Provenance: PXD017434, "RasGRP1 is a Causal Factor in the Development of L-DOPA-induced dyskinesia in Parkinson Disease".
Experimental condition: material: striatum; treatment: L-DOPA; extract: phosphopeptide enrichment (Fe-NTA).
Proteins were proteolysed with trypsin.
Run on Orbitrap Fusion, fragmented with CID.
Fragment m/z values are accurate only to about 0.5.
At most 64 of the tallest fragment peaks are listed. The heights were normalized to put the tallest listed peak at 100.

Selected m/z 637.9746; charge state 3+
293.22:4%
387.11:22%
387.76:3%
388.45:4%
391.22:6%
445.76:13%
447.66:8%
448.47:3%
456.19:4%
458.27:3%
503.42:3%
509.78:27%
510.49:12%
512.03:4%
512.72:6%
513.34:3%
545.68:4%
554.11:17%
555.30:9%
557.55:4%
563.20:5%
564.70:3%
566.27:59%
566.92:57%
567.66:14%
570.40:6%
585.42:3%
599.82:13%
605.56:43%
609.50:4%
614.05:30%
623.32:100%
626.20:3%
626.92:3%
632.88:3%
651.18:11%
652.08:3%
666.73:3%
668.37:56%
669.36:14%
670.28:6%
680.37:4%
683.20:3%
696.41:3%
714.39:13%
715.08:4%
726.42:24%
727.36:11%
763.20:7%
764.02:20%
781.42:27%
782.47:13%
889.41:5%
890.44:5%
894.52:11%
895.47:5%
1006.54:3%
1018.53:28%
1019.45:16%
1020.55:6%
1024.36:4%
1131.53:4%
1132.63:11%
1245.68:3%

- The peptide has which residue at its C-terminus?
  R = arginine.

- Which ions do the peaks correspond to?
  387.11,y3
391.22,y6++
447.66,y7++
456.19,y4-H3PO4
509.78,b6++
554.11,y4
566.27,b7++
570.40,y5-H3PO4
605.56,parent-H3PO4+++
614.05,b8-H2O++
623.32,b8++
651.18,y5-NH3
652.08,y5-NH3 iso1
668.37,y5
669.36,y5 iso1
714.39,b10-H3PO4++
726.42,b4
727.36,b4 iso1
781.42,y6
782.47,y6 iso1
889.41,b5
894.52,y7
895.47,y7 iso1
1018.53,b6
1019.45,b6 iso1
1131.53,b7

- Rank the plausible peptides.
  {"(tmt)-SVFYYEILNS(ph)PDR": "99%"}

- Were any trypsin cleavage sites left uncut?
  None present.

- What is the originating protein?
  14-3-3 protein epsilon (Ywhae, P62259), residues 178 to 190.